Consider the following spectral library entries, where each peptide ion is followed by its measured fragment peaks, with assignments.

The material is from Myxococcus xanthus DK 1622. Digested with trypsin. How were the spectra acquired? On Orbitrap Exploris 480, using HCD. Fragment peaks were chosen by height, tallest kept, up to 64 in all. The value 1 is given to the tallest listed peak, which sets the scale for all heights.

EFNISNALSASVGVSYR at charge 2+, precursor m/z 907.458
* (259.106, 0.109) (b2-H2O)
* (277.118, 0.125) (b2)
* (282.179, 0.076)
* (288.204, 0.136)
* (333.214, 0.140)
* (357.174, 0.076)
* (373.150, 0.349) (b3-H2O)
* (391.161, 0.392) (b3)
* (397.202, 0.078)
* (425.215, 0.232) (y3)
* (432.277, 0.076)
* (458.238, 0.111)
* (468.241, 0.095)
* (472.205, 0.145)
* (486.240, 0.126) (b4-H2O)
* (504.240, 0.090)
* (574.352, 0.109)
* (581.303, 0.322) (y5)
* (603.328, 0.131)
* (671.383, 0.276)
* (680.364, 0.120)
* (682.332, 0.096)
* (730.453, 0.161)
* (740.332, 0.120)
* (740.839, 0.135)
* (741.326, 0.096)
* (753.380, 0.129)
* (758.348, 0.175) (b7-H2O)
* (759.337, 0.148) (b7-NH3)
* (767.405, 0.313) (y7)
* (776.359, 0.127) (b7)
* (838.442, 0.276) (y8)
* (861.490, 0.143)
* (889.424, 0.085)
* (897.900, 0.078)
* (898.418, 0.102)
* (902.498, 0.152)
* (925.475, 0.787) (y9)
* (948.967, 0.083)
* (976.977, 0.189)
* (977.490, 0.162)
* (989.545, 0.185)
* (990.526, 0.076)
* (1015.517, 0.094)
* (1026.509, 0.138)
* (1038.558, 0.578) (y10)
* (1060.582, 0.347)
* (1062.028, 0.216)
* (1072.587, 0.120)
* (1109.590, 0.305) (y11)
* (1111.551, 0.113)
* (1131.618, 0.211)
* (1187.628, 0.179)
* (1211.561, 0.096)
* (1223.638, 0.368) (y12)
* (1258.661, 0.206)
* (1293.623, 0.084)
* (1310.671, 1.000) (y13)
* (1329.713, 0.195)
* (1341.760, 0.376)
* (1343.731, 0.090)
* (1423.739, 0.120)
* (1456.763, 0.124)
* (1457.783, 0.130)
Confidence: 99%

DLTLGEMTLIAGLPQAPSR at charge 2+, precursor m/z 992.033
* (312.156, 0.140) (b3-H2O)
* (330.165, 0.138) (b3)
* (359.203, 0.177) (y3)
* (425.239, 0.061) (b4-H2O)
* (430.238, 0.064) (y4)
* (601.331, 0.069)
* (629.323, 0.072) (b6)
* (645.325, 0.066)
* (655.353, 1.000) (y6)
* (727.899, 0.150)
* (748.602, 0.051)
* (768.433, 0.141) (y7)
* (825.456, 0.666) (y8)
* (843.392, 0.135) (b8-H2O)
* (861.395, 0.119) (b8)
* (896.497, 0.628) (y9)
* (938.472, 0.084)
* (956.477, 0.196) (b9-H2O)
* (970.506, 0.150)
* (974.484, 0.066) (b9)
* (975.499, 0.070)
* (1009.586, 0.422) (y10)
* (1010.577, 0.289)
* (1011.567, 0.069)
* (1084.566, 0.065)
* (1087.579, 0.082) (b10)
* (1122.658, 0.164) (y11)
* (1158.592, 0.074) (b11)
* (1223.701, 0.156) (y12)
* (1224.722, 0.195)
* (1354.741, 0.154) (y13)
* (1454.790, 0.263)
* (1540.823, 0.171) (y15)
* (1703.729, 0.073)
Confidence: 99%

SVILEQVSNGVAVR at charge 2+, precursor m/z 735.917
* (255.169, 0.032)
* (257.125, 0.072)
* (258.107, 0.026) (internal EQ)
* (267.149, 0.030)
* (274.187, 0.037) (y2)
* (279.134, 1.000)
* (300.192, 0.257) (b3)
* (314.168, 0.039)
* (345.224, 0.096) (y3)
* (356.216, 0.033) (internal ILE)
* (371.187, 0.054)
* (386.209, 0.028)
* (413.278, 0.070) (b4)
* (428.255, 0.031)
* (429.233, 0.027)
* (492.291, 0.029)
* (498.288, 0.029)
* (499.296, 0.045)
* (501.315, 0.051) (y5)
* (541.947, 0.045)
* (542.321, 0.039) (b5)
* (574.299, 0.059)
* (588.309, 0.065)
* (615.359, 0.070) (y6)
* (636.270, 0.048)
* (646.312, 0.031)
* (670.367, 0.032) (b6)
* (681.275, 0.031)
* (686.321, 0.056)
* (702.387, 0.374) (y7)
* (717.363, 0.030)
* (718.365, 0.038)
* (752.338, 0.027)
* (764.333, 0.053)
* (801.458, 0.211) (y8)
* (806.382, 0.037)
* (812.421, 0.048)
* (823.372, 0.027)
* (865.426, 0.051)
* (866.415, 0.034)
* (893.414, 0.035)
* (912.493, 0.046) (y9-NH3)
* (927.400, 0.110)
* (929.514, 0.264) (y9)
* (936.454, 0.048)
* (1007.479, 0.036)
* (1018.472, 0.036)
* (1041.539, 0.036) (y10-NH3)
* (1058.559, 0.312) (y10)
* (1064.498, 0.031)
* (1074.466, 0.139)
* (1076.481, 0.068)
* (1094.492, 0.043)
* (1110.504, 0.026)
* (1171.644, 0.210) (y11)
* (1172.633, 0.100)
* (1175.573, 0.039)
* (1181.525, 0.031)
* (1187.552, 0.036)
* (1243.616, 0.030)
* (1250.550, 0.034)
* (1268.554, 0.031)
* (1274.585, 0.064)
* (1284.738, 0.042) (y12)
Confidence: 99%